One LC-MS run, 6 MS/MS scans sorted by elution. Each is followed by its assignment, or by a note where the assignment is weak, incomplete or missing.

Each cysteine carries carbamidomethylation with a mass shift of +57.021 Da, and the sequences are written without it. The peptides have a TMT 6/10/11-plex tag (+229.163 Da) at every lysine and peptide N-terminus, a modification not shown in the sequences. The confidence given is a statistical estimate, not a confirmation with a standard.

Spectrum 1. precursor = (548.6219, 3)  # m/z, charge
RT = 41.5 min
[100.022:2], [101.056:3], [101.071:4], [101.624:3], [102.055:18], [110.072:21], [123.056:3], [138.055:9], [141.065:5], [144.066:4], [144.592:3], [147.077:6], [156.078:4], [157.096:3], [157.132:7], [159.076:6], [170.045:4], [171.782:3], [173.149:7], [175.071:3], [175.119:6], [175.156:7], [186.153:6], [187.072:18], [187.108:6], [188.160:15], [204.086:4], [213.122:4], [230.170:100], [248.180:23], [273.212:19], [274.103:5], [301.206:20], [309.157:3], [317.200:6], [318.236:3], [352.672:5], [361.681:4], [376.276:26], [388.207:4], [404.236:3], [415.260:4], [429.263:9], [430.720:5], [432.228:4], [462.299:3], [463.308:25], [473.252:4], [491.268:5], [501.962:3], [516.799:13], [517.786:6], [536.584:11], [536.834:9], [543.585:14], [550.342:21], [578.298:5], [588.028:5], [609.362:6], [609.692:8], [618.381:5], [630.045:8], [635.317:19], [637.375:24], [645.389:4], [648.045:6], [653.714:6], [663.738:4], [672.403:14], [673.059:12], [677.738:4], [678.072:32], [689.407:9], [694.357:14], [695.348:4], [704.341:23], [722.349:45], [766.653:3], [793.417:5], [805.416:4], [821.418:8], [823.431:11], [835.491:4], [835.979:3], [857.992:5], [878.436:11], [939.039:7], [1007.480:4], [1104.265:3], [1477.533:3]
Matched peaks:
376.276 y(1)+ +K
463.308 y(2)+ +S
550.342 y(3)+ +S
637.375 y(4)+ +S
823.431 y(6)+ +GE
317.200 b(1)+ +S
404.236 b(2)+ +S
491.268 b(3)+ +S
578.298 b(4)+ +S
635.317 b(5)+ +G
722.349 b(6)+ +S
821.418 b(7)+ +V
878.436 b(8)+ +G
1007.480 b(9)+ +E
805.416 y(6)-H2O+
473.252 b(3)-H2O+
704.341 b(6)-H2O+
694.357 a(6)+
274.103 int(GES)
102.055 imm(E)
230.170 whole tag
Assignment: SSSSGSVGESSSK
Match confidence: 99%
Competing matches: none found
Cleavages seen: 12 of 12
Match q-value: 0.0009
Neutral mass: 1642.844 Da

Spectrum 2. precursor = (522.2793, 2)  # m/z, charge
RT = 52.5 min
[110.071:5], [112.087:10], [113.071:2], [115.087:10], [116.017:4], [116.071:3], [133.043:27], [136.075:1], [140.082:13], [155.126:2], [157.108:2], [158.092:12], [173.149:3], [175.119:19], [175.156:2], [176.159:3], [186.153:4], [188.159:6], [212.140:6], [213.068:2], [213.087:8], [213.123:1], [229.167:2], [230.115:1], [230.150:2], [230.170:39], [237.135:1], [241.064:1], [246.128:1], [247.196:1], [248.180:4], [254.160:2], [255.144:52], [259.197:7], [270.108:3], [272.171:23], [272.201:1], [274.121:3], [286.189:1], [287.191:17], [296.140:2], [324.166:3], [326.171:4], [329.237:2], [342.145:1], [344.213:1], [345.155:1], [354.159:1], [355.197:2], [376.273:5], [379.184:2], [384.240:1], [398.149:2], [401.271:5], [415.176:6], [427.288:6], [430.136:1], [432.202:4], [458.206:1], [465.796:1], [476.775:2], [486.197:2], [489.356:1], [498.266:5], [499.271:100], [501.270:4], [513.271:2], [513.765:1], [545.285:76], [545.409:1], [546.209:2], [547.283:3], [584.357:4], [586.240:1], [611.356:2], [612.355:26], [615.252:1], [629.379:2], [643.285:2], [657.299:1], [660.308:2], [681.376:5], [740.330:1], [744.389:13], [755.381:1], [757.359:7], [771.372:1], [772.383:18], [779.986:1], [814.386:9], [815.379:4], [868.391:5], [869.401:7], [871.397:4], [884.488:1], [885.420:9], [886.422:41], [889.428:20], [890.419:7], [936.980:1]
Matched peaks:
175.119 y(1)+ +R
272.171 y(2)+ +P
432.202 y(3)+ +C
545.285 y(4)+ +L
660.308 y(5)+ +D
757.359 y(6)+ +P
379.184 y(6)++
287.191 b(1)+ +G
384.240 b(2)+ +P
499.271 b(3)+ +D
612.355 b(4)+ +L
772.383 b(5)+ +C
157.108 y(1)-H2O+
158.092 y(1)-NH3+
254.160 y(2)-H2O+
255.144 y(2)-NH3+
415.176 y(3)-NH3+
643.285 y(5)-NH3+
740.330 y(6)-NH3+
259.197 a(1)+
584.357 a(4)+
744.389 a(5)+
513.271 parent-H2O++
513.765 parent-NH3++
213.087 int(PD)
246.128 int(LC-CO)
274.121 int(LC)
326.171 int(PDL)
486.197 int(PDLC)
112.087 imm(R-NH3)
133.043 imm(C(cam))
230.170 whole tag
Assignment: GPDLCPR
Match confidence: 80%
Competing matches: none found
Neutral mass: 1042.544 Da

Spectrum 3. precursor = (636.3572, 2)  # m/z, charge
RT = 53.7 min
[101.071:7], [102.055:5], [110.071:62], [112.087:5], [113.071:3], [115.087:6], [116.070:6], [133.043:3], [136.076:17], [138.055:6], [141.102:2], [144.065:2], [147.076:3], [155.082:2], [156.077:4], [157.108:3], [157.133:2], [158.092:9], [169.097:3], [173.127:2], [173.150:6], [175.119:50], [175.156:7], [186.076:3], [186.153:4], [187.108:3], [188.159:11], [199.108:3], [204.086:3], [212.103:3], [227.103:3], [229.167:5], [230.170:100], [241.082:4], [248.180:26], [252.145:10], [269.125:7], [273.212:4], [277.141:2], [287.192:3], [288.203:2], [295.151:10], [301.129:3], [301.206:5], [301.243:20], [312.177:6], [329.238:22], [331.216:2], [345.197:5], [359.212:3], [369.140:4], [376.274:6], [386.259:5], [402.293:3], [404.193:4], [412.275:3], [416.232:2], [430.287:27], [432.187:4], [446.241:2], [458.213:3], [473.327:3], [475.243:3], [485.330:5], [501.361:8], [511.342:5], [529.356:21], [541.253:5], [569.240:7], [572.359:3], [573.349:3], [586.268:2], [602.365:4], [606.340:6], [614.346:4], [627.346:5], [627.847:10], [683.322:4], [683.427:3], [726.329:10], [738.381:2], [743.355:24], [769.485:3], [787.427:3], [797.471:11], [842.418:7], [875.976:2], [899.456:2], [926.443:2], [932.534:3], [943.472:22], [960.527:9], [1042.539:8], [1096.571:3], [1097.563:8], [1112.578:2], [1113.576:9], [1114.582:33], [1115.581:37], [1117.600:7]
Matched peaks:
175.119 y(1)+ +R
312.177 y(2)+ +H
475.243 y(3)+ +Y
295.151 y(4)++ +N
743.355 y(6)+ +PG
842.418 y(7)+ +V
943.472 y(8)+ +T
329.238 b(1)+ +V
430.287 b(2)+ +T
529.356 b(3)+ +V
683.427 b(5)+ +PG
797.471 b(6)+ +N
960.527 b(7)+ +Y
157.108 y(1)-H2O+
158.092 y(1)-NH3+
458.213 y(3)-NH3+
726.329 y(6)-NH3+
926.443 y(8)-NH3+
412.275 b(2)-H2O+
511.342 b(3)-H2O+
301.243 a(1)+
402.293 a(2)+
501.361 a(3)+
932.534 a(7)+
627.346 parent-H2O++
627.847 parent-NH3++
155.082 int(PG)
269.125 int(PGN)
301.129 int(YH)
432.187 int(PGNY)
110.071 imm(H)
112.087 imm(R-NH3)
136.076 imm(Y)
230.170 whole tag
Assignment: VTVPGNYHR
Match confidence: 99%
Competing matches: none found
Cleavages seen: 7 of 8
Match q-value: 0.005
Neutral mass: 1270.700 Da

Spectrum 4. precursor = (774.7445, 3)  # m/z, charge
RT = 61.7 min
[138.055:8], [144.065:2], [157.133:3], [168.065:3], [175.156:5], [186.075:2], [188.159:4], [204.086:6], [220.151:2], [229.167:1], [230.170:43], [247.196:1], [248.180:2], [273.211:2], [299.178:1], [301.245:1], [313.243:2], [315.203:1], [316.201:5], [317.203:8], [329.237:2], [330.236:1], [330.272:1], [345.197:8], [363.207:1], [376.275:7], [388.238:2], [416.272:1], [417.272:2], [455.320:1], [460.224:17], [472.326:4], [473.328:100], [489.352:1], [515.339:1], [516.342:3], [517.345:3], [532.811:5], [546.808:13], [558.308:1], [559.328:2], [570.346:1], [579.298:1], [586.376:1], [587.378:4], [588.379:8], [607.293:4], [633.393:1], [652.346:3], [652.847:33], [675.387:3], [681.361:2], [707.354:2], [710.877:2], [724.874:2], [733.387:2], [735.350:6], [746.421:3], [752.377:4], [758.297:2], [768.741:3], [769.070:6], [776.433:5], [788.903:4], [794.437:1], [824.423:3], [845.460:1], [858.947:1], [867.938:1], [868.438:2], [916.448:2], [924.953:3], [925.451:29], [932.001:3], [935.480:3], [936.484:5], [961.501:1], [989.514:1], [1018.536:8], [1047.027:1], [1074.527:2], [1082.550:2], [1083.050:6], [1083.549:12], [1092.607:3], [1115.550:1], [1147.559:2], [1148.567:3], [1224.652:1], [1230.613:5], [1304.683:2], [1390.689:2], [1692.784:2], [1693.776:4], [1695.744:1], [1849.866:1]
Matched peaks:
376.275 y(1)+ +K
473.328 y(2)+ +P
675.387 y(4)+ +SD
746.421 y(5)+ +A
1018.536 y(8)+ +GSQ
1230.613 y(10)+ +PD
794.437 y(11)++ +K
932.001 y(13)++ +FQ
989.514 y(14)++ +D
345.197 b(1)+ +D
460.224 b(2)+ +D
607.293 b(3)+ +F
735.350 b(4)+ +Q
1092.607 b(5)+ +K
546.808 b(5)++
1304.683 b(7)+ +PD
652.847 b(7)++
681.361 b(8)++ +G
724.874 b(9)++ +S
788.903 b(10)++ +Q
824.423 b(11)++ +A
867.938 b(12)++ +S
925.451 b(13)++ +D
455.320 y(2)-H2O+
570.346 y(3)-H2O+
1115.550 y(9)-H2O+
916.448 b(13)-H2O++
317.203 a(1)+
579.298 a(3)+
707.354 a(4)+
768.741 parent-H2O+++
769.070 parent-NH3+++
633.393 int(FQK)
230.170 whole tag
868.438 b(12)++ iso1
Assignment: DDFQKPDGSQASDPK
Match confidence: 99%
Competing matches: none found
Cleavages seen: 13 of 14
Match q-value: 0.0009
Neutral mass: 2321.212 Da

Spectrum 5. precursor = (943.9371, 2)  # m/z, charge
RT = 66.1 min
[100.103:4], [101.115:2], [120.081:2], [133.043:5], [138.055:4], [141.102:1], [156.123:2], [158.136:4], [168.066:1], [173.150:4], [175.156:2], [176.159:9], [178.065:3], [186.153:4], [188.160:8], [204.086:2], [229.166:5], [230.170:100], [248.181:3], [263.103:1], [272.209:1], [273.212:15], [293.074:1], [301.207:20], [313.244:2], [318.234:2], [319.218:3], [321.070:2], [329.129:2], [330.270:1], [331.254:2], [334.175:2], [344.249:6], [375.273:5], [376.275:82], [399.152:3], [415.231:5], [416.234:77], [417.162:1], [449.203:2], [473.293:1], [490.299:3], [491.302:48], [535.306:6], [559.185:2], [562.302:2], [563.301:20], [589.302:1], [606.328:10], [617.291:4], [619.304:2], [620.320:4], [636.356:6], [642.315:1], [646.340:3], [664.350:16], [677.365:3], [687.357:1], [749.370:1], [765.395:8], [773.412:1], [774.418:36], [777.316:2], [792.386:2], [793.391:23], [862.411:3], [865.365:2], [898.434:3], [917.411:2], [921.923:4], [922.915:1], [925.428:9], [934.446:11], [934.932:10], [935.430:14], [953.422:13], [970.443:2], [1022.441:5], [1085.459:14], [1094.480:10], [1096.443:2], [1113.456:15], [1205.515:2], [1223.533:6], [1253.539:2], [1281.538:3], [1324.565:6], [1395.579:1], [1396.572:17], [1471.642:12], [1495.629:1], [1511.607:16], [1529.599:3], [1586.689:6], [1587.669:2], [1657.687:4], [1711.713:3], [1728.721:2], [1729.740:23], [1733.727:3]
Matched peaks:
376.275 y(1)+ +K
491.302 y(2)+ +D
606.328 y(3)+ +D
677.365 y(4)+ +A
774.418 y(5)+ +P
934.446 y(6)+ +C
1094.480 y(7)+ +C
1223.533 y(8)+ +E
1324.565 y(9)+ +T
1471.642 y(10)+ +F
301.207 b(1)+ +A
416.234 b(2)+ +D
563.301 b(3)+ +F
664.350 b(4)+ +T
793.391 b(5)+ +E
953.422 b(6)+ +C
1113.456 b(7)+ +C
1281.538 b(9)+ +PA
1396.572 b(10)+ +D
1511.607 b(11)+ +D
473.293 y(2)-H2O+
589.302 y(3)-NH3+
1205.515 y(8)-H2O+
646.340 b(4)-H2O+
273.212 a(1)+
535.306 a(3)+
636.356 a(4)+
765.395 a(5)+
925.428 a(6)+
1085.459 a(7)+
1253.539 a(9)+
934.932 parent-H2O++
935.430 parent-NH3++
263.103 int(DF)
293.074 int(CC-CO)
321.070 int(CC)
329.129 int(CPA)
399.152 int(PADD)
120.081 imm(F)
133.043 imm(C(cam))
230.170 whole tag
Assignment: ADFTECCPADDK
Match confidence: 99%
Competing matches: none found
Cleavages seen: 11 of 11
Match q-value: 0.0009
Neutral mass: 1885.860 Da

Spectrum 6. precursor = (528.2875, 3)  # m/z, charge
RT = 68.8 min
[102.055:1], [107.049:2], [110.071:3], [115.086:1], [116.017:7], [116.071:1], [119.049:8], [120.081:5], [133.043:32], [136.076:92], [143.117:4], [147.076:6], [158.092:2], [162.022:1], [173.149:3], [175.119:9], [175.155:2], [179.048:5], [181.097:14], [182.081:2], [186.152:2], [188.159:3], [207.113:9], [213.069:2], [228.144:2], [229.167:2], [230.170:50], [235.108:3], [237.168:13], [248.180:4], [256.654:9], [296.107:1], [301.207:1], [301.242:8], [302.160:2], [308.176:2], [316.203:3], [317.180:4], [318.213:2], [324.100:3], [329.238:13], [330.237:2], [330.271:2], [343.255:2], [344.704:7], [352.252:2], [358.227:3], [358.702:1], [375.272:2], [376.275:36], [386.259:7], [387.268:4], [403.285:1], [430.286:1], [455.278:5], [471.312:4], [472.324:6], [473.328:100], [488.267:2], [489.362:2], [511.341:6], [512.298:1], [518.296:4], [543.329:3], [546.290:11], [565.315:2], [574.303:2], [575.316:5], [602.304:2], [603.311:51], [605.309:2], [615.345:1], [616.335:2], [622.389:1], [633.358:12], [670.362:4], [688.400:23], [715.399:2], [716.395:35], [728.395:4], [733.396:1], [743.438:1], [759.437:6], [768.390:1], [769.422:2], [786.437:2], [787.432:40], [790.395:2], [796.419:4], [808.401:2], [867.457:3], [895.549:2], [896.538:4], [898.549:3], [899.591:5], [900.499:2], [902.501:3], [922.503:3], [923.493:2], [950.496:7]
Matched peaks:
376.275 y(1)+ +K
473.328 y(2)+ +P
237.168 y(2)++
633.358 y(3)+ +C
317.180 y(3)++
796.419 y(4)+ +Y
867.457 y(5)+ +A
329.238 b(1)+ +V
386.259 b(2)+ +G
546.290 b(3)+ +C
603.311 b(4)+ +G
716.395 b(5)+ +I
787.432 b(6)+ +A
950.496 b(7)+ +Y
615.345 y(3)-H2O+
616.335 y(3)-NH3+
769.422 b(6)-H2O+
301.242 a(1)+
518.296 a(3)+
575.316 a(4)+
688.400 a(5)+
759.437 a(6)+
922.503 a(7)+
207.113 int(AY-CO)
235.108 int(AY)
296.107 int(YC-CO)
324.100 int(YC)
133.043 imm(C(cam))
136.076 imm(Y)
230.170 whole tag
Assignment: VGCGIAYCPK
Match confidence: 99%
Competing matches: none found
Cleavages seen: 9 of 9
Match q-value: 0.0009
Neutral mass: 1581.841 Da

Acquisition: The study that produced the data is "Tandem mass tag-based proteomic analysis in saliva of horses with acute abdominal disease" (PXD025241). Biological source: Equus caballus. The study asks how the salivary proteome of horses changes with acute abdominal disease, to find possible biomarkers. Saliva from diseased horses and healthy horses was labelled with TMT 6-plex and run in multiplexed sets, each containing a pooled internal standard. Sample details: material: saliva; mixed conditions: acute abdominal disease and healthy horses with pooled internal standard. Enzyme used for proteolysis: trypsin. For these measurements the instrument was Q Exactive Plus.